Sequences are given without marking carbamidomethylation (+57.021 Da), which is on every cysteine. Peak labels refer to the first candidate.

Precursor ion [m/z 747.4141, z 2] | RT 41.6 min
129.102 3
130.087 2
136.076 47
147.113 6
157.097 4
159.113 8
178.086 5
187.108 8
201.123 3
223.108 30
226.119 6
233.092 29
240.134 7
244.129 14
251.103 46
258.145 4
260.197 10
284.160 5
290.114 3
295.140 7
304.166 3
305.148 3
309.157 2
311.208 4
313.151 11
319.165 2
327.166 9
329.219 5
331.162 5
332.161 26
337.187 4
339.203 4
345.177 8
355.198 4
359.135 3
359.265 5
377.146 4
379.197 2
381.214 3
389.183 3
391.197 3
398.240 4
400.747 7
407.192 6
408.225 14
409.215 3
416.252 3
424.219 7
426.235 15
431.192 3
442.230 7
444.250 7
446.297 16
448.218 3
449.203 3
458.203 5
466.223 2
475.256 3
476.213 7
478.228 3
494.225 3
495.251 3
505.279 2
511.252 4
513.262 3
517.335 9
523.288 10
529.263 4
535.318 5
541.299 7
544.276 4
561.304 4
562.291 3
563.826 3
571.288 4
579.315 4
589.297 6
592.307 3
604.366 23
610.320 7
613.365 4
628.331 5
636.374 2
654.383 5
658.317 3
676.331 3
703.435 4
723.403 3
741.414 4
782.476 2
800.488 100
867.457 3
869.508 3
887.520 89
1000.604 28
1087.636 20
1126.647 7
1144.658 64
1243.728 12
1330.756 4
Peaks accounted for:
| m/z | ion |
|---|---|
| 147.113 | y(1) |
| 260.197 | y(2) |
| 359.265 | y(3) |
| 446.297 | y(4) |
| 517.335 | y(5) |
| 604.366 | y(6) |
| 703.435 | y(7) |
| 800.488 | y(8) |
| 400.747 | y(8)^2 |
| 887.520 | y(9) |
| 1000.604 | y(10) |
| 1087.636 | y(11) |
| 1144.658 | y(12) |
| 1243.728 | y(13) |
| 1330.756 | y(14) |
| 251.103 | b(2) |
| 407.192 | b(4) |
| 494.225 | b(5) |
| 129.102 | y(1)-H2O |
| 130.087 | y(1)-NH3 |
| 782.476 | y(8)-H2O |
| 869.508 | y(9)-H2O |
| 535.318 | y(11)-H2O^2 |
| 1126.647 | y(12)-H2O |
| 563.826 | y(12)-H2O^2 |
| 613.365 | y(13)-H2O^2 |
| 233.092 | b(2)-H2O |
| 332.161 | b(3)-H2O |
| 389.183 | b(4)-H2O |
| 476.213 | b(5)-H2O |
| 589.297 | b(6)-H2O |
| 676.331 | b(7)-H2O |
| 223.108 | a(2) |
| 379.197 | a(4) |
| 157.097 | int. VG |
| 159.113 | int. SV-CO |
| 187.108 | int. SV |
| 201.123 | int. SL |
| 226.119 | int. SVG-H2O |
| 240.134 | int. GSL-H2O |
| 244.129 | int. SVG |
| 258.145 | int. GSL |
| 284.160 | int. SPV |
| 331.162 | int. SVGS |
| 345.177 | int. GSLS |
| 355.198 | int. PVSA |
| 442.230 | int. PVSAS |
| 541.299 | int. PVSASV |
| 136.076 | imm. Y |
Proposed peptide: YSVGSLSPVSASVLK, probability 0.99
Calculated monoisotopic mass: 1492.8137 Da; Mass error: -0.0 ppm; Intensity explained: 76%; Measured neutral mass: 1492.814 Da; Residues the ladder does not order: none

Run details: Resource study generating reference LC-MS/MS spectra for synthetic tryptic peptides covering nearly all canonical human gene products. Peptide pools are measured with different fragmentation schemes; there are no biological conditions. Sample details: run type: standard. Ions fragmented via HCD. Origin: chemical peptide synthesis.